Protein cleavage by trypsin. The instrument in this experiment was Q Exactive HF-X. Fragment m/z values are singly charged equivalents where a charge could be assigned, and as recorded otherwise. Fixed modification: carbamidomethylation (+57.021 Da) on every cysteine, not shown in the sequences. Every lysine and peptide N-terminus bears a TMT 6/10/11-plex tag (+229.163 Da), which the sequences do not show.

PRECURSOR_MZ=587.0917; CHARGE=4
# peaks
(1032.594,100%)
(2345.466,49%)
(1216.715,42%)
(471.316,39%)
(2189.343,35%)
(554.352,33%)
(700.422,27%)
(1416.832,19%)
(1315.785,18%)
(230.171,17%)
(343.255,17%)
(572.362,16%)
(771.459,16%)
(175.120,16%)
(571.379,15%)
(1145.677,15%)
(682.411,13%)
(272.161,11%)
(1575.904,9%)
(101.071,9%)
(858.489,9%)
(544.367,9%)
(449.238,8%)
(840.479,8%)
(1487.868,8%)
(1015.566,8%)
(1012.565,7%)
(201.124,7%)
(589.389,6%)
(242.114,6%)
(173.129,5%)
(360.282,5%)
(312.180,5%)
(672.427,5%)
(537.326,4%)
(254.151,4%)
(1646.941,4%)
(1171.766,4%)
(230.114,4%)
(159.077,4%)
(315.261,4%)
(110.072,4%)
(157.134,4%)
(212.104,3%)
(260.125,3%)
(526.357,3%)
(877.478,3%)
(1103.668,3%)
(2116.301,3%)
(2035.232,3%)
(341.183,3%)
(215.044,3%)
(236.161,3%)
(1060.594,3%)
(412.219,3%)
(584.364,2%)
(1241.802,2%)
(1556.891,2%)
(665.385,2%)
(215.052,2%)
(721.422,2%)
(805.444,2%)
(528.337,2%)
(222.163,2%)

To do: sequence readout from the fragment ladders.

The precursor's neutral mass is 2344.338 Da, given m/z 587.0917 and charge 4+.

y ladder, starting at 19.018 for water plus a proton, read from the C-terminus:
y1 175.120: +156.102 = R
y2 312.180: +137.060 = H
y3 449.238: +137.058 = H
y 1032.594: +583.356 = a gap (residues unknown)
y 1145.677: +113.083 = L/I
y 1216.715: +71.038 = A
y 1315.785: +99.070 = V
y 1416.832: +101.047 = T
y 1487.868: +71.036 = A
From the final y ion to the whole peptide (MH+): 857.48 = a gap (residues unknown)

Take a proton (1.007) as the start and read the b series from the N-terminus:
b1 343.255: +342.248 = L/I with the terminal +229.16
b2 471.316: +128.061 = Q
b3 572.362: +101.046 = T
b4 700.422: +128.060 = Q
b5 771.459: +71.037 = A
b6 858.489: +87.030 = S

Together the steps give LQTQASATVAL[583.356]HHR, with each open stretch written as its mass. L is written for L/I.

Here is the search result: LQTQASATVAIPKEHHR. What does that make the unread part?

583.356 = PK[TMT6plex]E (calculated 583.353)
Its calculated mass is 2344.338 Da, and the precursor gives 2344.338.

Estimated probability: 0.99
What each peak is:
* 101.071 = immonium Q
* 110.072 = immonium H
* 159.077 = internal-AS
* 173.129 = internal-TV-CO
* 175.120 = y1
* 201.124 = internal-TV
* 212.104 = internal-QT-H2O
* 230.114 = internal-QT
* 230.171 = tag ion
* 242.114 = internal-SAT-H2O
* 254.151 = internal-ATV-H2O
* 260.125 = internal-SAT
* 272.161 = internal-ATV
* 312.180 = y2
* 315.261 = a1
* 343.255 = b1
* 449.238 = y3
* 471.316 = b2
* 544.367 = a3
* 554.352 = b3-H2O
* 572.362 = b3
* 584.364 = internal-PKE
* 672.427 = a4
* 682.411 = b4-H2O
* 700.422 = b4
* 721.422 = internal-PKEH
* 771.459 = b5
* 840.479 = b6-H2O
* 858.489 = b6
* 1012.565 = b8-H2O
* 1015.566 = y6-NH3
* 1032.594 = y6
* 1145.677 = y7
* 1216.715 = y8
* 1315.785 = y9
* 1416.832 = y10
* 1487.868 = y11
* 1556.891 = y12-H2O